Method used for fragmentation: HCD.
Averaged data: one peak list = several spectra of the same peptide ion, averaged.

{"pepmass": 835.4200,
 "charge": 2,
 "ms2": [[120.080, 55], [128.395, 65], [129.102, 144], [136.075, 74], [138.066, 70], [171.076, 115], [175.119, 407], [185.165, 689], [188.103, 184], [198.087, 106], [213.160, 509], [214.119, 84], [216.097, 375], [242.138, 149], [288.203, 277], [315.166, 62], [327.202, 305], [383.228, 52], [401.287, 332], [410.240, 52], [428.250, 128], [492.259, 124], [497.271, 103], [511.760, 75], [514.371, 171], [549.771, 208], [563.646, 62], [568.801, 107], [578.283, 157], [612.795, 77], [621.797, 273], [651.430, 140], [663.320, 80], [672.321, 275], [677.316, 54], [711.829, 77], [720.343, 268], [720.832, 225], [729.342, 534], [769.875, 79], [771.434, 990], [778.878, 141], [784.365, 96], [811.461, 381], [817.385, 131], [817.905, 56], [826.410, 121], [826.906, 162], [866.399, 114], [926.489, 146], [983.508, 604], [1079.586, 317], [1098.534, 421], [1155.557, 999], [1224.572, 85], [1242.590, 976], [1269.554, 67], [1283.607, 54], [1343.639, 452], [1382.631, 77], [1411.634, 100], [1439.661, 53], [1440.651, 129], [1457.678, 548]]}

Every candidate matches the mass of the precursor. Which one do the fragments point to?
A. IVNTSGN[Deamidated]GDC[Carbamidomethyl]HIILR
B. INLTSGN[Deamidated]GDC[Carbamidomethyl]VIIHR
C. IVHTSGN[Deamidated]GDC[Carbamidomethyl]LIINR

Option A. Series b and y, matched ions: 25 for A, 2 for B and 5 for C.

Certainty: 99%
Ions assigned:
175.119: y1+
185.165: a2+
188.103: internal-NT-CO
198.087: internal-NT-H2O
213.160: b2+
214.119: internal-VN
216.097: internal-NT
288.203: y2+
315.166: internal-VNT
327.202: b3+
401.287: y3+
410.240: b4-H2O+
428.250: b4+
492.259: y8++
497.271: b5-H2O+
514.371: y4+
549.771: y9++
578.283: y10++
612.795: y11-H2O++
621.797: y11++
651.430: y5+
663.320: y12-H2O++
672.321: y12++
720.343: y13-H2O++
720.832: y13-NH3++
729.342: y13++
769.875: y14-H2O++
778.878: y14++
811.461: y6+
826.410: prec-H2O++
826.906: prec-NH3++
926.489: y7+
983.508: y8+
1098.534: y9+
1155.557: y10+
1224.572: y11-H2O+
1242.590: y11+
1269.554: b12+
1343.639: y12+
1382.631: b13+
1439.661: y13-H2O+
1440.651: y13-NH3+
1457.678: y13+